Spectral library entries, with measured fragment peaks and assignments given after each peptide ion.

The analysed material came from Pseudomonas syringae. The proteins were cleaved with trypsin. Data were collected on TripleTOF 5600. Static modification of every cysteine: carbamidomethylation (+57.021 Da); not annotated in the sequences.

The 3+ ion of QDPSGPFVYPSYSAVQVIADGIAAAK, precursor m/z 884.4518
136.076	10	Imm-Y
228.133	9	internal VQ
360.223	15	y4
417.181	11	?
530.326	20	y6
580.239	15	?
585.295	10	?
585.313	10	?
605.286	8	internal PSYSAV
645.356	25	y7
651.288	8	?
716.393	59	y8
729.312	8	b7
733.345	12	?
733.367	13	?
810.376	8	b8-H2O
811.373	12	b8-NH3
828.382	100	b8
828.414	16	?
829.476	89	y9
896.412	20	?
928.513	12	?
928.550	54	y10
929.568	9	?
991.456	78	b9
992.444	14	?
1039.593	15	y11-NH3
1056.599	43	y11
1056.636	12	?
1155.649	8	?
1155.688	11	y12
1226.691	8	y13
1338.595	8	b12
1496.657	11	b14
1496.705	11	?
1497.689	9	?
1595.750	9	b15
1659.901	17	?
1822.853	10	b17
1823.940	14	y18
Conf.: confident, 99%